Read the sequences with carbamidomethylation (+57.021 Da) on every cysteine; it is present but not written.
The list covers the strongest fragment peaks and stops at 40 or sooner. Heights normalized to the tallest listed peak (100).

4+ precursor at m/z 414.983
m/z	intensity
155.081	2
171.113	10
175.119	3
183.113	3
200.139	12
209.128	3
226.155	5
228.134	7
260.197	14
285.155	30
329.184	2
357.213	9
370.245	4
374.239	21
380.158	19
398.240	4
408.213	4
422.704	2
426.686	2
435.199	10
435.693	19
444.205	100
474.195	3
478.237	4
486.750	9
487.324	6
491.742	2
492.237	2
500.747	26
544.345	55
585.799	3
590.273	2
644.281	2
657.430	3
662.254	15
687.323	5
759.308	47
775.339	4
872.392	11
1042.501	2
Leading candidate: KPGMSRDDLLGINLK
Assignment confidence: 0.99
Alternatives: none in contention
Elemental formula: C71H125N21O22S; Protein: Malate dehydrogenase (mdh, Q5LXE1); Taxon: Ruegeria pomeroyi; Order not shown by the fragments: K1-P2, G3-D8, L14-K15
Annotation: 155.081: internal-PG | 171.113: internal-LG | 200.139: internal-IN-CO | 209.128: b2-NH3 | 226.155: b2 | 228.134: internal-IN | 260.197: y2 | 285.155: internal-GIN | 357.213: y3-NH3 | 374.239: y3 | 398.240: internal-LGIN | 435.199: b8-H2O 2+ | 435.693: b8-NH3 2+ | 444.205: b8 2+ | 474.195: internal-SRDD | 487.324: y4 | 491.742: b9-H2O 2+ | 492.237: b9-NH3 2+ | 500.747: b9 2+ | 544.345: y5 | 585.799: b11 2+ | 644.281: internal-PGMSRD | 657.430: y6

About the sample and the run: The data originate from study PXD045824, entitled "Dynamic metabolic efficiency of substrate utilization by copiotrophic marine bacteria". Species in the dataset: Alteromonas macleodii and Ruegeria pomeroyi DSS-3. Sample conditions: strain: DSS-3; material: cells; medium: glucose + acetate. The protease used was trypsin. Acquisition instrument: Orbitrap Fusion.